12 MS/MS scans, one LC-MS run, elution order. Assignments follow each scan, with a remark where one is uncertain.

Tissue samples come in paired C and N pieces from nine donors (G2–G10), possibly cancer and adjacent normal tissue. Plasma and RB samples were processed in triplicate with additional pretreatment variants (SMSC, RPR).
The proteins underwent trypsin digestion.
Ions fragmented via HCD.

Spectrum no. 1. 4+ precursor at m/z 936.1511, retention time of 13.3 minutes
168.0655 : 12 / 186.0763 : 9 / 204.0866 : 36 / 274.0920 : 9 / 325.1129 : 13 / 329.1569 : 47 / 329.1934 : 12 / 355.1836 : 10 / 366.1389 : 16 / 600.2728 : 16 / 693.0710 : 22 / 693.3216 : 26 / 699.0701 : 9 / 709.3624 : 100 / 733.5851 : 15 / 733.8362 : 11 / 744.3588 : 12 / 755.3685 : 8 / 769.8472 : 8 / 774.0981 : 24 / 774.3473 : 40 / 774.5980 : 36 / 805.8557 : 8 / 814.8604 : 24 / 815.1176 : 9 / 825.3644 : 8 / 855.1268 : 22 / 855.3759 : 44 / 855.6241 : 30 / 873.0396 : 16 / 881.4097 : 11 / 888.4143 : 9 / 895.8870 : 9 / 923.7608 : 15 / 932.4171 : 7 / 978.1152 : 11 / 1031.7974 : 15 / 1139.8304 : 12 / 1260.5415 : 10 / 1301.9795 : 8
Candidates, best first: not identified

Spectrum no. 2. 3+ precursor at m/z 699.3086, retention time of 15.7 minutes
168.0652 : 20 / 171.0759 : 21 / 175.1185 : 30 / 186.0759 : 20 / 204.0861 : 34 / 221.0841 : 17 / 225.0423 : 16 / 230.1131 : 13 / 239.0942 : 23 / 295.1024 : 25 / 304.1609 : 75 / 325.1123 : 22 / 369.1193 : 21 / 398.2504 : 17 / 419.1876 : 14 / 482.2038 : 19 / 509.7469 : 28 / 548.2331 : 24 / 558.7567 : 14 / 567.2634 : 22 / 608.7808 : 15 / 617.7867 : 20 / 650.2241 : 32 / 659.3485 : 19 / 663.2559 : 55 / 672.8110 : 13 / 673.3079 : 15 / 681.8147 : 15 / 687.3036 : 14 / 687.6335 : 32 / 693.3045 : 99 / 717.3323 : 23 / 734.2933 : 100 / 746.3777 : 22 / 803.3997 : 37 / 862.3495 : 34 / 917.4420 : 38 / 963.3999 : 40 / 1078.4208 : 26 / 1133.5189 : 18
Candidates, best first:
#1 RQLSSSSGNTDTQADEDER: 99%
Error: -0.5 ppm
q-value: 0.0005
Residues the ladder does not order: R1-L3
Ions assigned:
175.1185: y1
230.1131: TQ internal
304.1609: y2
398.2504: b3
419.1876: y3
482.2038: y8++
509.7469: b10++
548.2331: y4
567.2634: b11++
608.7808: b12-H2O++
617.7867: b12++
659.3485: b6
663.2559: y5
672.8110: b13-H2O++
673.3079: b13-NH3++
681.8147: b13++
693.3045: parent-H2O+++
717.3323: b14++
734.2933: y6
746.3777: b7
803.3997: b8
862.3495: y7
917.4420: b9
963.3999: y8
1078.4208: y9
1133.5189: b11

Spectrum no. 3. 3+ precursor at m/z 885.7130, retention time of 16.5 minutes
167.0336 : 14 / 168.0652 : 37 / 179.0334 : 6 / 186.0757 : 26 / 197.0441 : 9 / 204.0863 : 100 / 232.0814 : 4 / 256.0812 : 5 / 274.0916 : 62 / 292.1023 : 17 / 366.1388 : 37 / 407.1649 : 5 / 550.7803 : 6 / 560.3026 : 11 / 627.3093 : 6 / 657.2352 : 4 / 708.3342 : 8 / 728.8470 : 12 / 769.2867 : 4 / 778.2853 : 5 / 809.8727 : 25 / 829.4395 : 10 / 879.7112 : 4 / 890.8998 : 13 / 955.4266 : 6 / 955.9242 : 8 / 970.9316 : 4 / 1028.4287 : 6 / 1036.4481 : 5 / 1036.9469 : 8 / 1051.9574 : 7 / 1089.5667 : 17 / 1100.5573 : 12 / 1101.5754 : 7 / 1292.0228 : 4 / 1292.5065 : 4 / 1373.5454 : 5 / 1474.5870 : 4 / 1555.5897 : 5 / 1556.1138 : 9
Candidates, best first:
#1 SSSSASQSNHSC[Carbamidomethyl]TSM[Oxidation]PSSPATPASGTK: 60%
Ions assigned:
550.7803: y12++
560.3026: y6
769.2867: b15-H2O++
778.2853: b15++
829.4395: y9
879.7112: parent-H2O+++
1100.5573: y12

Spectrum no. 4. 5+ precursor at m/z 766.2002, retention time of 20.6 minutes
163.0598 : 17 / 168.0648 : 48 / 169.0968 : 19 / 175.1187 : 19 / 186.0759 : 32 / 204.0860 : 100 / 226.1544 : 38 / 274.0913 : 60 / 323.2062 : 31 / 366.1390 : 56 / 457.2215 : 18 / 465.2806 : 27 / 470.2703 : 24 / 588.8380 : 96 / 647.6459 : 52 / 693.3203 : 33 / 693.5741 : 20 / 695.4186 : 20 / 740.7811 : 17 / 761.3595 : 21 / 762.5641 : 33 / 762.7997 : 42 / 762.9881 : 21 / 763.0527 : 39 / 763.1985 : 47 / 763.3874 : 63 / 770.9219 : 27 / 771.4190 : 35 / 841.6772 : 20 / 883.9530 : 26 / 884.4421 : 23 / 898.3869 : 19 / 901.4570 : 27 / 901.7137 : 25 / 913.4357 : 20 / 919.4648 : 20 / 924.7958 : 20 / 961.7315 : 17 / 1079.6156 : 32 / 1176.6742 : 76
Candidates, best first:
#1 KPAPAPPKPGNPPPGHPGGQSSSGTSQHPPSLSPKPPTR: 60%
Ions assigned:
175.1187: y1
226.1544: b2
323.2062: PPK internal
465.2806: b5
470.2703: y4
588.8380: y11++
695.4186: y6
762.7997: parent-NH3^5
763.0527: y23+++
763.3874: y23+++ M+1
770.9219: b16++
771.4190: b16++ M+1
884.4421: b28+++
924.7958: y28+++
1079.6156: y10
1176.6742: y11

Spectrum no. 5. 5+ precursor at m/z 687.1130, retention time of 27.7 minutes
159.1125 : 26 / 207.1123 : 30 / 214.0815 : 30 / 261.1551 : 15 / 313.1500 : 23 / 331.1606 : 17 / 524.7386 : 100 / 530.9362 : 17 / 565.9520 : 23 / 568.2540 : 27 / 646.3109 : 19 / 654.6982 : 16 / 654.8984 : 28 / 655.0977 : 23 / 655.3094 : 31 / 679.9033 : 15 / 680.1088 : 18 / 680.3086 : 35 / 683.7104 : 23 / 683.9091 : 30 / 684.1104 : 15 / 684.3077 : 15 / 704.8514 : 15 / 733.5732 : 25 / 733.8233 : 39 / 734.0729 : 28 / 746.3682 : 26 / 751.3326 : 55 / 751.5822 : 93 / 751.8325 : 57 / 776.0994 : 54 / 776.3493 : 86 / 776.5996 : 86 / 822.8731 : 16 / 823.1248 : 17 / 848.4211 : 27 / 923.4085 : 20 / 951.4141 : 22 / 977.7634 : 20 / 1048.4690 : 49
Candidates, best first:
#1 GSSVVAYEGQSWHDYC[Carbamidomethyl]FHC[Carbamidomethyl]KKC[Carbamidomethyl]SVNLANK: 60%
Ions assigned:
214.0815: b3-H2O
261.1551: y2
313.1500: b4-H2O
331.1606: b4
646.3109: b7-H2O
683.7104: parent-NH3^5
683.9091: parent-NH3^5 M+1
684.1104: parent-NH3^5 M+2
684.3077: parent-NH3^5 M+3
923.4085: y22+++
977.7634: y23+++
1048.4690: b11-NH3

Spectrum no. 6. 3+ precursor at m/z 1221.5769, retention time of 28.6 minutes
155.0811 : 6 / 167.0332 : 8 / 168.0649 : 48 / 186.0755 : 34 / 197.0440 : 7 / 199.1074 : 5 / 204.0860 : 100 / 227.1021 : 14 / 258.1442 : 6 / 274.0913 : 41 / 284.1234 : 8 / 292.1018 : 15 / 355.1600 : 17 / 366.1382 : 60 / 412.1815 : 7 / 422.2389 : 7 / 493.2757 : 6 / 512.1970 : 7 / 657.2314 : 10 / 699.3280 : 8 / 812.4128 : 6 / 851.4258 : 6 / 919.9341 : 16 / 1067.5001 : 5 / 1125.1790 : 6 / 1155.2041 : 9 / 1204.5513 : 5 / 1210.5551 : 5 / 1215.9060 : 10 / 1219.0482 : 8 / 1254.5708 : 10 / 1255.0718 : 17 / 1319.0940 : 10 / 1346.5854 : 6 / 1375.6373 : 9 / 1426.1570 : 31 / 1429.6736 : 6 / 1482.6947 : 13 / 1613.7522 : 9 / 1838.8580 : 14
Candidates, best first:
#1 LSSGPEQITLEASSTEGHPGAPSPQHTDQTEAFQK: 90%
Error: -1.2 ppm
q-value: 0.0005
Residues the ladder does not order: L1-Q7, S13-H18, P19-A21, P22-S23, P24-Q25, T27-D28, Q29-E31, F33-K35
Ions assigned:
258.1442: y2-NH3
284.1234: GPE internal
355.1600: PEQ internal
412.1815: GPEQ internal
422.2389: y3
493.2757: y4
699.3280: b7
812.4128: b8
851.4258: y7
919.9341: y17++
1067.5001: y9
1204.5513: y10
1215.9060: parent-NH3+++
1219.0482: y23++
1254.5708: y24++
1255.0718: y24++ M+1
1319.0940: y25++
1375.6373: y26++
1426.1570: y27++
1429.6736: y12
1482.6947: y28++
1613.7522: y14
1838.8580: y17

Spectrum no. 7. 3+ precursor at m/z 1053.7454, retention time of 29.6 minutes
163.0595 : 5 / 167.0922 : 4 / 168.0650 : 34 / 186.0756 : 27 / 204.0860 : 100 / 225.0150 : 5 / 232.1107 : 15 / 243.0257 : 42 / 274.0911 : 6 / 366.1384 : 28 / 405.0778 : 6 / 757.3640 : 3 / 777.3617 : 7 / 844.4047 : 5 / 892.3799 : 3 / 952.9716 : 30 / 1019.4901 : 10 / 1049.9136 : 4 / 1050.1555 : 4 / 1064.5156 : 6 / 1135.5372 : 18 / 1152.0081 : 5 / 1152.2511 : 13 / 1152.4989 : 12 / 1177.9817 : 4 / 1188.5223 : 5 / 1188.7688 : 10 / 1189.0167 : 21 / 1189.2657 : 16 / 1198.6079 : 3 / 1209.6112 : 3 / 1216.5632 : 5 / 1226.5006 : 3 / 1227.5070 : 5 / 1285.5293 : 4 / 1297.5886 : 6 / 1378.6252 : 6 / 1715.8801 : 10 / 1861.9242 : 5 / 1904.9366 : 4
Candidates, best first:
#1 DGEC[Carbamidomethyl]EDVDEC[Carbamidomethyl]AMGTHTC[Carbamidomethyl]QPGFLC[Carbamidomethyl]QNTK: 60%
Ions assigned:
1064.5156: y9
1177.9817: y20++
1227.5070: y21++

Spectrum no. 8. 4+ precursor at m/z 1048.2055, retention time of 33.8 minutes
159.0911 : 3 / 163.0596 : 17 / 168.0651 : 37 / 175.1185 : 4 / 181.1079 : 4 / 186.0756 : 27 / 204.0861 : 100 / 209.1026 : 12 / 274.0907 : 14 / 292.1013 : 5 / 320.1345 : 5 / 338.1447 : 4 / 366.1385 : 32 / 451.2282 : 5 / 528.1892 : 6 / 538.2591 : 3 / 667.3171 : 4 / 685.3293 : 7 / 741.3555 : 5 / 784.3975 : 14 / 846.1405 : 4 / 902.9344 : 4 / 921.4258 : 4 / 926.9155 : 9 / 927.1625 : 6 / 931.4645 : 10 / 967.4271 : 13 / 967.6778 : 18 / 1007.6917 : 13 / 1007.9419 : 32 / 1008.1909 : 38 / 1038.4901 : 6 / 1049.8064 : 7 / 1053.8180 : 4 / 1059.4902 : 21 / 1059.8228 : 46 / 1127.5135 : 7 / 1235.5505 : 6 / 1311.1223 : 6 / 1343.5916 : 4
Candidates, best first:
#1 DTDTLVHEAGSQYGTWTEQC[Carbamidomethyl]QSGESLATESPDSSATSTR: 60%
Ions assigned:
159.0911: W immonium
175.1185: y1
921.4258: y9

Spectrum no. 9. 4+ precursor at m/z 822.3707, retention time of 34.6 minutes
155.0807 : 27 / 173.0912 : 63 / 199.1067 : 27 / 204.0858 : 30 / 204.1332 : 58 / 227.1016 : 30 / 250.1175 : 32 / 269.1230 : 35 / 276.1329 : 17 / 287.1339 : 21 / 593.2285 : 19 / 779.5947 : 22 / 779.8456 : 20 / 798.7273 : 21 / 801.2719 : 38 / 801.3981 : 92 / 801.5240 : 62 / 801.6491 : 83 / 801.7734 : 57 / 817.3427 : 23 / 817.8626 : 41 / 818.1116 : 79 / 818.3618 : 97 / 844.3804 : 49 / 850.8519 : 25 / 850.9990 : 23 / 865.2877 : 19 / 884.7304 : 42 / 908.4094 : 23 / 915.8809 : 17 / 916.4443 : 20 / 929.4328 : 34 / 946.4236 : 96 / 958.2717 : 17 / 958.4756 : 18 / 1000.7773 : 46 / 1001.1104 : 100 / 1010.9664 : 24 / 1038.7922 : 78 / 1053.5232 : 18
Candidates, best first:
#1 ATNYNAGDRSTDYGIFQINSRYWC[Carbamidomethyl]NDGK: 90%
Error: +0.1 ppm
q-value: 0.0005
Residues the ladder does not order: A1-T2, G7-D12, G14-I15, F16-W23, C24-D26, G27-K28
Ions assigned:
155.0807: b2-H2O
173.0912: b2
204.1332: y2
269.1230: b3-H2O
276.1329: FQ internal
287.1339: b3
593.2285: y5
817.8626: parent-H2O++++
818.1116: parent-NH3++++
818.3618: parent-NH3++++ M+1
844.3804: y13++
884.7304: y22+++
908.4094: y23+++
929.4328: y15++
946.4236: y24+++
1000.7773: y25+++
1001.1104: y25+++ M+1
1010.9664: y16++
1038.7922: y26+++

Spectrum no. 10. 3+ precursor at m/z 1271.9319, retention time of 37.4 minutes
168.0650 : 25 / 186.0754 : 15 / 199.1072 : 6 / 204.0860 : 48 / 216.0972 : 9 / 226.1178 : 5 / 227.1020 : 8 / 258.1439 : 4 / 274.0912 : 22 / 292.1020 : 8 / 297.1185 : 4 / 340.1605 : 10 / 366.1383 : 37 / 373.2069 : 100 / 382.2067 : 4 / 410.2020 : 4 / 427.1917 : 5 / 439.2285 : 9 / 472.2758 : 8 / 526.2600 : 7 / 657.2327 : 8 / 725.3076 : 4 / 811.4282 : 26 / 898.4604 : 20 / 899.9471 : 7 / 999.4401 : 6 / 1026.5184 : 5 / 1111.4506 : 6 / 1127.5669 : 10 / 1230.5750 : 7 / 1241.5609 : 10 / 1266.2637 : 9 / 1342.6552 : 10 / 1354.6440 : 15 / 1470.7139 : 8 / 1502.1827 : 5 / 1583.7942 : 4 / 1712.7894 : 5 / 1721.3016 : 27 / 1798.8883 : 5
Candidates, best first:
#1 QQGLEDAEQELLSDDASSVSQIQSQTQSPQNVPEK: 90%
Error: -2.2 ppm
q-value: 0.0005
Residues the ladder does not order: Q1-Q9, E10-L11, S13-V19, S20-Q21, S24-Q25, P29-N31, P33-K35
Ions assigned:
199.1072: PE-CO internal
216.0972: SQ internal
226.1178: PQ internal
227.1020: PE internal
258.1439: y2-H2O
297.1185: b3-NH3
340.1605: PQN internal
373.2069: y3
410.2020: b4-NH3
427.1917: SPQN internal
439.2285: PQNV internal
472.2758: y4
725.3076: b7-NH3
811.4282: y7
898.4604: y8
899.9471: y16++
999.4401: b9
1026.5184: y9
1111.4506: b10-NH3
1127.5669: y10
1230.5750: y23++
1241.5609: b11
1266.2637: parent-NH3+++
1342.6552: y12
1354.6440: b12
1470.7139: y13
1583.7942: y14
1798.8883: y16

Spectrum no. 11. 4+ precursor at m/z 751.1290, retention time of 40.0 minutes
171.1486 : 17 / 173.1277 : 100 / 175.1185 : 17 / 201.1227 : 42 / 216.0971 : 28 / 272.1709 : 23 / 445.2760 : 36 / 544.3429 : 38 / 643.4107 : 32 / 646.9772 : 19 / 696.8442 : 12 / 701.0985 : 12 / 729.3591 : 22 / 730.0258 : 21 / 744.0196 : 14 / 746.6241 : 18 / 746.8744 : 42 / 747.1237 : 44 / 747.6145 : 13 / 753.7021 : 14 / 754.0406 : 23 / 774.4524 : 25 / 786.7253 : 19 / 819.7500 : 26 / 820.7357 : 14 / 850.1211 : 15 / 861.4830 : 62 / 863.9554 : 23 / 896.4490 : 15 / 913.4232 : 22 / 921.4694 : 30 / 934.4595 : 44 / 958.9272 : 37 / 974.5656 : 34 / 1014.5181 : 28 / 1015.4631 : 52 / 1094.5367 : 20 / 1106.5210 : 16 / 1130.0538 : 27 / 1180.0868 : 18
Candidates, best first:
#1 SINTEVVAC[Carbamidomethyl]SVDSQFTHLAWINTPRR: 90%
Error: -0.2 ppm
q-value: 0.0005
Residues the ladder does not order: S1-I2, T4-E5, S10-V11, S13-R25
Ions assigned:
173.1277: a2
175.1185: y1
201.1227: b2
216.0971: NT internal
701.0985: y24++++
730.0258: y18+++
746.6241: parent-H2O++++
746.8744: parent-NH3++++
747.1237: parent-NH3++++ M+1
753.7021: y19+++
754.0406: y19+++ M+1
786.7253: y20+++
819.7500: y21+++
863.9554: y14++
896.4490: y23+++
921.4694: y15++
934.4595: y24+++
1014.5181: y17++
1094.5367: y18++
1130.0538: y19++

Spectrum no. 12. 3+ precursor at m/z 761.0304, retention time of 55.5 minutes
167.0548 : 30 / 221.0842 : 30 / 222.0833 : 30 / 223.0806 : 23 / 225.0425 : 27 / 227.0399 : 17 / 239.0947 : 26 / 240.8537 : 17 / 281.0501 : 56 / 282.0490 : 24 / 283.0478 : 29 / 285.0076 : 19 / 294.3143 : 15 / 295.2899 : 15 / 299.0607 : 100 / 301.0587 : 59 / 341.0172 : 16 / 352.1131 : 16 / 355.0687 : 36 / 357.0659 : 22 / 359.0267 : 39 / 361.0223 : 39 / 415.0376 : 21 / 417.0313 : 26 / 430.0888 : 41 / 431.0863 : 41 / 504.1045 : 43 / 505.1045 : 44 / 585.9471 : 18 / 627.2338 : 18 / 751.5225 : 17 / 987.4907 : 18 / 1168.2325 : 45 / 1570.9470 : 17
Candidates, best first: unknown